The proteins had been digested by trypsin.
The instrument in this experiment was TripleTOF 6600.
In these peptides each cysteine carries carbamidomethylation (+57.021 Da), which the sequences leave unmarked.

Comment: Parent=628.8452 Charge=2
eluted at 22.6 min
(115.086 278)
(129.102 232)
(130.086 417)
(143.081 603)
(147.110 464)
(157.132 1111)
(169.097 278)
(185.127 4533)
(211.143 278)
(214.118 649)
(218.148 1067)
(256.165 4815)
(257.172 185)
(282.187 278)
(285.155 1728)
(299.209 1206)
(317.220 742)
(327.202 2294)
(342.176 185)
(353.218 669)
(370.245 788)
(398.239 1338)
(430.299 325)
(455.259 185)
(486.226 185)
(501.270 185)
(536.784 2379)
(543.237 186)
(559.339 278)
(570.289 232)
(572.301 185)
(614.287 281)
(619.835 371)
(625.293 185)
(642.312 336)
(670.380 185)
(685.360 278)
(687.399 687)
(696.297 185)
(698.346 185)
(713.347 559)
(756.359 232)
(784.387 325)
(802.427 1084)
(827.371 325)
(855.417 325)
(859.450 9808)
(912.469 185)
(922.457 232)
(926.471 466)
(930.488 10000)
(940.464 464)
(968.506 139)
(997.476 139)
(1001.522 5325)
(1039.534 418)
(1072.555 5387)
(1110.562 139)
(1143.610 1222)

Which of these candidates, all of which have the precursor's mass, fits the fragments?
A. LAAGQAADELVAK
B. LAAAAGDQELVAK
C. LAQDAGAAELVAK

B, i.e. LAAAAGDQELVAK.

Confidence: 99%
Explained peaks:
y9: 930.488
y8: 859.450
y11: 1072.555
y10: 1001.522
b3: 256.165
b2: 185.127
y11(2+): 536.784
b4: 327.202
int(AAAA): 285.155
b5: 398.239
y12: 1143.610
y3-H2O: 299.209
a2: 157.132
y7: 802.427
y2: 218.148
a5: 370.245
y3: 317.220
y6: 687.399
int(AAA): 214.118
int(AA): 143.081
b10: 940.464
y1: 147.110
b11: 1039.534
y1-NH3: 130.086
precursor-H2O(2+): 619.835
y4: 430.299
int(AA-CO): 115.086
y5: 559.339
y1-H2O: 129.102
b7: 570.289
b10-H2O: 922.457
b6: 455.259
y10(2+): 501.270
y12(2+): 572.301
y6-NH3: 670.380
b8: 698.346
y9-H2O: 912.469
b12: 1110.562